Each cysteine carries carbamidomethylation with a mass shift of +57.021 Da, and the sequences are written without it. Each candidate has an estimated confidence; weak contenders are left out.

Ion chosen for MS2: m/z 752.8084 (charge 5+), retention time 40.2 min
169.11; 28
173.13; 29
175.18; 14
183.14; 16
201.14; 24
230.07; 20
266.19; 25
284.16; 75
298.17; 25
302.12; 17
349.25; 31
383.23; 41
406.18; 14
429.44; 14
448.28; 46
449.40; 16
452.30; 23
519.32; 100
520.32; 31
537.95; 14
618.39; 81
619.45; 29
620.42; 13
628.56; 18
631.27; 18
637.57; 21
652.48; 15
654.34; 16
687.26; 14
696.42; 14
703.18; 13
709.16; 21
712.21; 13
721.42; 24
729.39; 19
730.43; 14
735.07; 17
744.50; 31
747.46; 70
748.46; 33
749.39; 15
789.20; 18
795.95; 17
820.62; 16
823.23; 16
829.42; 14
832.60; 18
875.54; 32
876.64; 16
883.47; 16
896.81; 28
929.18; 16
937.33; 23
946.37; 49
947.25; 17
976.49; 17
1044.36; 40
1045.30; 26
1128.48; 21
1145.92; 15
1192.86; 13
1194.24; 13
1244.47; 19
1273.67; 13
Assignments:
| m/z | ion |
|---|---|
| 175.18 | y1 |
| 349.25 | y3 |
| 448.28 | y4 |
| 519.32 | y5 |
| 618.39 | y6 |
| 747.46 | y7 |
| 875.54 | y8 |
| 976.49 | y9 |
| 1273.67 | y12 |
| 637.57 | y12²⁺ |
| 201.14 | b2 |
| 302.12 | b3 |
| 1244.47 | b25²⁺ |
| 929.18 | b28³⁺ |
| 729.39 | y7-H2O |
| 183.14 | b2-H2O |
| 284.16 | b3-H2O |
| 383.23 | b4-H2O |
| 173.13 | a2 |
| 696.42 | a7 |
| 449.40 | y4 M+1 |
| 520.32 | y5 M+1 |
| 619.45 | y6 M+1 |
| 748.46 | y7 M+1 |
| 876.64 | y8 M+1 |
Assignment: VTTVPPEKPATPQKASATTASKVPVPAETQEVAVSSR
Assignment confidence: 0.90
PTMs: none
Error: +0.0 ppm
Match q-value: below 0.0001
Protein: Nascent polypeptide-associated complex subunit alpha, muscle-specific form (Naca, P70670)
Location: 1507-1543
Protein's organism: Mus musculus
Measured neutral mass: 3759.006 Da
Order not shown by the fragments: V1-T2, V4-V25, P26-E28

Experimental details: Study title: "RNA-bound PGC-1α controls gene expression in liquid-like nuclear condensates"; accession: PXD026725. The sample was taken from Mus musculus. The digesting enzyme was trypsin. Fragment masses are of low resolution, good to about 0.5 m/z.